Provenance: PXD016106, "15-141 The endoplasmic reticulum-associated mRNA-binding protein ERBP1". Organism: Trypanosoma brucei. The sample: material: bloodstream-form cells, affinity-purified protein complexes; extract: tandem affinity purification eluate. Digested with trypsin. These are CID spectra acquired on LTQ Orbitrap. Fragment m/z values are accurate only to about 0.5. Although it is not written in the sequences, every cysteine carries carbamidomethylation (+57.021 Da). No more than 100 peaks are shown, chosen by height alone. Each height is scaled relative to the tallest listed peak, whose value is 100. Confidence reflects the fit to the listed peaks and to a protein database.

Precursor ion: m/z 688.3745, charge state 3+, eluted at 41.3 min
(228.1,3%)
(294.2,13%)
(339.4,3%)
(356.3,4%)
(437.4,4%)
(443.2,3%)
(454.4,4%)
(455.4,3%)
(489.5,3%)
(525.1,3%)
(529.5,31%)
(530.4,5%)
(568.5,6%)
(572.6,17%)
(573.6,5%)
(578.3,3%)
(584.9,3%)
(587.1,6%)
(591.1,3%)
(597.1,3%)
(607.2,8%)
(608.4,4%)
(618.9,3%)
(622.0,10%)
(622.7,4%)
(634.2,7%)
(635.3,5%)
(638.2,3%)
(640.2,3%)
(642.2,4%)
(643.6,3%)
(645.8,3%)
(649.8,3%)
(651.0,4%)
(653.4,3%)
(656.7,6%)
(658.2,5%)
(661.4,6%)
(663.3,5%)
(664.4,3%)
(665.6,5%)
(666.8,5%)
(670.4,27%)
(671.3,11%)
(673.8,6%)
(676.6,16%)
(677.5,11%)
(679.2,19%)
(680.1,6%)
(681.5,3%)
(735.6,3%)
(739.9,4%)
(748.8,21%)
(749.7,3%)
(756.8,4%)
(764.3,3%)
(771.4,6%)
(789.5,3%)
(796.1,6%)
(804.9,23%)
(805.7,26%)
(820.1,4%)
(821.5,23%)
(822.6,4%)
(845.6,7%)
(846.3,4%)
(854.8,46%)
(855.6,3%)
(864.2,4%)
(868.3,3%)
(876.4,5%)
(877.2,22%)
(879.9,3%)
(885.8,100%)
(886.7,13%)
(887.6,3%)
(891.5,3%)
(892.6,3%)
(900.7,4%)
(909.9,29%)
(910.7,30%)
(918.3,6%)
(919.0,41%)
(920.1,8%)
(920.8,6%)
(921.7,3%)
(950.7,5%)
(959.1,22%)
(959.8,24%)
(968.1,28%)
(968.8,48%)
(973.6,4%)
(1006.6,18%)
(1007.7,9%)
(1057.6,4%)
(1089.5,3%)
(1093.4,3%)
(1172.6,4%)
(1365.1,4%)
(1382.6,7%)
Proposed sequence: KVQVILPIDHVCHTEFK - firm
Modifications: only the fixed ones
Molecular formula: C94H151N25O25S
Calculated monoisotopic mass: 2062.1034 Da
Error: -0.8 ppm
Matched intensity: 47%
Cleavages seen: 12 of 16
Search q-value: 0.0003
Neutral mass: 2062.102 Da
Residues the ladder does not order: P7-I8, H13-E15, F16-K17
Assigned peaks:
y2: 294.2
b3: 356.3
y8^2+: 529.5
b5: 568.5
b10^2+: 572.6
b11^2+: 622.0
y5: 661.4
b6: 681.5
y12^2+: 748.8
y13^2+: 804.9
y6: 821.5
y6 isotope: 822.6
y14^2+: 854.8
b15^2+: 885.8
b8: 891.5
y15-17^2+ or y15-18^2+: 909.9
y15^2+: 919.0
b16^2+ or y16-18^2+: 959.1
y16^2+: 968.1
b9: 1006.6
b9 isotope: 1007.7
y9: 1172.6
y11: 1382.6